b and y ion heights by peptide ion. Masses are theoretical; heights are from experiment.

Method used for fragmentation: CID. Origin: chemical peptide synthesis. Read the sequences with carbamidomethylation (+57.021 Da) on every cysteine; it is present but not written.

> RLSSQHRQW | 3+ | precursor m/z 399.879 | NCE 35
m/z 205.097: 0.16 "y1"; m/z 270.192: 0.07 "b2"; m/z 313.662: 0.37 "y4^2"; m/z 333.156: 0.12 "y2"
m/z 355.191: 0.21 "b6^2"; m/z 357.224: 0.09 "b3"; m/z 433.241: 0.26 "b7^2"; m/z 444.257: 0.19 "b4"
m/z 464.723: 0.05 "y7^2"; m/z 489.257: 0.60 "y3"; m/z 497.270: 1.00 "b8^2"; m/z 521.265: 0.05 "y8^2"
m/z 572.315: 0.37 "b5"; m/z 626.316: 0.40 "y4"

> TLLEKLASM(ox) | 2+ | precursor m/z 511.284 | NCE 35
m/z 166.053: 0.03 "y1"; m/z 215.139: 0.34 "b2"; m/z 253.085: 0.21 "y2"; m/z 283.154: 0.03 "y5^2"
m/z 324.122: 0.03 "y3"; m/z 328.223: 0.10 "b3"; m/z 404.218: 0.23 "y7^2"; m/z 428.761: 0.01 "b8^2"
m/z 437.206: 0.05 "y4"; m/z 457.266: 0.07 "b4"; m/z 460.760: 0.02 "y8^2"; m/z 565.301: 0.12 "y5"
m/z 585.361: 0.02 "b5"; m/z 694.344: 0.30 "y6"; m/z 698.445: 0.04 "b6"; m/z 769.482: 0.31 "b7"
m/z 807.428: 1.00 "y7"; m/z 856.514: 0.06 "b8"

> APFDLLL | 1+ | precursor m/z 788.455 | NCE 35
m/z 245.186: 0.01 "y2"; m/z 316.166: 0.03 "b3"; m/z 431.193: 0.14 "b4"; m/z 473.297: 0.07 "y4"
m/z 544.277: 0.36 "b5"; m/z 657.361: 1.00 "b6"; m/z 717.418: 0.02 "y6"

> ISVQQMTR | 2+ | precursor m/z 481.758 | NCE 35
m/z 175.119: 0.17 "y1"; m/z 201.123: 0.33 "b2"; m/z 276.167: 0.31 "y2"; m/z 332.166: 0.10 "y5^2"
m/z 381.700: 1.00 "y6^2"; m/z 407.207: 0.24 "y3"; m/z 425.216: 0.14 "y7^2"; m/z 428.250: 0.26 "b4"
m/z 535.266: 0.76 "y4"; m/z 556.309: 0.12 "b5"; m/z 663.324: 1.00 "y5"; m/z 687.349: 0.19 "b6"
m/z 762.393: 0.79 "y6"; m/z 788.397: 0.07 "b7"; m/z 849.425: 0.38 "y7"

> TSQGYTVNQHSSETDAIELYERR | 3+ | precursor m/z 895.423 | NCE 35
m/z 312.167: 0.03 "y4^2"; m/z 331.220: 0.08 "y2"; m/z 374.167: 0.03 "b4"; m/z 433.230: 0.04 "y6^2"
m/z 460.263: 0.02 "y3"; m/z 489.772: 0.03 "y7^2"; m/z 525.291: 0.13 "y8^2"; m/z 537.230: 0.04 "b5"
m/z 558.757: 0.02 "b10^2"; m/z 582.804: 0.03 "y9^2"; m/z 602.273: 0.06 "b11^2"; m/z 633.328: 0.04 "y10^2"
m/z 638.278: 0.02 "b6"; m/z 645.789: 0.05 "b12^2"; m/z 697.849: 0.08 "y11^2"; m/z 710.310: 0.02 "b13^2"
m/z 736.410: 0.07 "y5"; m/z 737.346: 0.09 "b7"; m/z 741.365: 0.10 "y12^2"; m/z 760.834: 0.08 "b14^2"
m/z 784.881: 0.27 "y13^2"; m/z 818.348: 0.03 "b15^2"; m/z 851.389: 0.19 "b8"; m/z 853.866: 0.51 "b16^2"
m/z 865.453: 0.18 "y6"; m/z 917.440: 0.15 "y15^2"; m/z 974.930: 0.81 "b18^2"; m/z 979.448: 0.03 "b9"
m/z 1023.996: 0.53 "y17^2"; m/z 1031.472: 0.02 "b19^2"; m/z 1049.574: 0.14 "y8"; m/z 1074.519: 1.00 "y18^2"
m/z 1113.003: 0.07 "b20^2"; m/z 1116.507: 0.04 "b10"; m/z 1156.051: 0.33 "y19^2"; m/z 1164.601: 0.05 "y9"
m/z 1177.525: 0.07 "b21^2"; m/z 1184.562: 0.90 "y20^2"; m/z 1203.539: 0.04 "b11"; m/z 1248.591: 0.12 "y21^2"
m/z 1255.575: 0.02 "b22^2"; m/z 1265.648: 0.02 "y10"; m/z 1290.571: 0.02 "b12"; m/z 1292.107: 0.01 "y22^2"
m/z 1394.691: 0.01 "y11"; m/z 1635.688: 0.01 "b15"

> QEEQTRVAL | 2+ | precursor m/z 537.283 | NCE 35
m/z 203.139: 0.20 "y2"; m/z 258.108: 0.13 "b2"; m/z 302.207: 0.07 "y3"; m/z 387.151: 0.13 "b3"
m/z 436.217: 0.33 "b7^2"; m/z 458.309: 0.27 "y4"; m/z 471.736: 1.00 "b8^2"; m/z 559.356: 0.27 "y5"
m/z 687.415: 0.13 "y6"; m/z 772.358: 0.13 "b6"; m/z 816.457: 0.27 "y7"; m/z 871.427: 0.13 "b7"

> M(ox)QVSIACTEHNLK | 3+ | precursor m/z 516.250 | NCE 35
m/z 256.153: 0.02 "y4^2"; m/z 276.101: 0.13 "b2"; m/z 371.198: 0.03 "y6^2"; m/z 374.240: 0.03 "y3"
m/z 375.170: 0.12 "b3"; m/z 451.213: 0.07 "y7^2"; m/z 462.202: 0.02 "b4"; m/z 486.732: 0.16 "y8^2"
m/z 511.299: 0.02 "y4"; m/z 543.274: 0.09 "y9^2"; m/z 575.286: 0.02 "b5"; m/z 586.790: 0.62 "y10^2"
m/z 587.255: 0.44 "b10^2"; m/z 636.324: 1.00 "y11^2"; m/z 640.341: 0.03 "y5"; m/z 644.276: 0.01 "b11^2"
m/z 646.323: 0.03 "b6"; m/z 700.818: 0.12 "b12^2"; m/z 741.389: 0.07 "y6"; m/z 901.420: 0.03 "y7"
m/z 972.457: 0.01 "y8"

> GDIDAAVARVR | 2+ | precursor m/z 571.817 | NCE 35
m/z 175.119: 0.03 "y1"; m/z 274.187: 0.03 "y2"; m/z 300.701: 0.03 "y5^2"; m/z 336.219: 0.02 "y6^2"
m/z 371.738: 0.65 "y7^2"; m/z 401.167: 0.02 "b4"; m/z 429.251: 0.03 "y8^2"; m/z 430.288: 0.02 "y3"
m/z 472.204: 0.02 "b5"; m/z 484.762: 0.07 "b10^2"; m/z 485.793: 1.00 "y9^2"; m/z 501.326: 0.04 "y4"
m/z 543.241: 0.06 "b6"; m/z 600.394: 0.03 "y5"; m/z 642.309: 0.01 "b7"; m/z 671.431: 0.02 "y6"
m/z 713.346: 0.01 "b8"; m/z 742.468: 0.02 "y7"; m/z 857.495: 0.01 "y8"; m/z 869.448: 0.03 "b9"
m/z 968.516: 0.05 "b10"

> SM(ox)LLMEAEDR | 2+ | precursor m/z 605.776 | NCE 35
m/z 175.119: 0.04 "y1"; m/z 235.075: 0.26 "b2"; m/z 290.146: 0.11 "y2"; m/z 310.138: 0.03 "y5^2"
m/z 348.159: 0.49 "b3"; m/z 419.188: 0.15 "y3"; m/z 461.243: 0.44 "b4"; m/z 488.742: 0.05 "y8^2"
m/z 490.226: 0.28 "y4"; m/z 562.260: 0.05 "y9^2"; m/z 592.283: 0.18 "b5"; m/z 619.268: 0.48 "y5"
m/z 721.326: 0.11 "b6"; m/z 750.309: 1.00 "y6"; m/z 792.363: 0.08 "b7"; m/z 863.393: 0.59 "y7"
m/z 921.406: 0.08 "b8"; m/z 976.477: 0.72 "y8"; m/z 1036.433: 0.06 "b9"

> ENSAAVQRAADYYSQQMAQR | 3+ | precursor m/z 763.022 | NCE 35
m/z 244.093: 0.06 "b2"; m/z 253.131: 0.02 "y4^2"; m/z 303.178: 0.35 "y2"; m/z 374.215: 0.69 "y3"
m/z 402.162: 0.06 "b4"; m/z 424.706: 0.08 "y7^2"; m/z 428.717: 0.10 "b8^2"; m/z 473.199: 0.17 "b5"
m/z 499.754: 0.15 "b10^2"; m/z 505.255: 0.67 "y4"; m/z 506.237: 0.42 "y8^2"; m/z 557.268: 0.12 "b11^2"
m/z 572.267: 0.08 "b6"; m/z 587.769: 0.25 "y9^2"; m/z 633.314: 0.96 "y5"; m/z 638.799: 0.42 "b12^2"
m/z 645.283: 0.12 "y10^2"; m/z 680.801: 0.08 "y11^2"; m/z 700.326: 0.04 "b7"; m/z 716.320: 0.04 "y12^2"
m/z 720.331: 0.71 "b13^2"; m/z 794.370: 0.23 "y13^2"; m/z 827.876: 0.12 "b15^2"; m/z 848.404: 1.00 "y7"
m/z 856.427: 0.12 "b8"; m/z 858.400: 0.27 "y14^2"; m/z 891.906: 0.50 "b16^2"; m/z 907.934: 0.50 "y15^2"
m/z 943.452: 0.44 "y16^2"; m/z 957.426: 0.60 "b17^2"; m/z 978.971: 0.04 "y17^2"; m/z 992.945: 0.56 "b18^2"
m/z 998.501: 0.17 "b10"; m/z 1011.468: 0.65 "y8"; m/z 1022.487: 0.27 "y18^2"; m/z 1056.974: 0.65 "b19^2"
m/z 1113.528: 0.10 "b11"; m/z 1276.592: 0.10 "b12"; m/z 1289.558: 0.08 "y10"; m/z 1439.655: 0.06 "b13"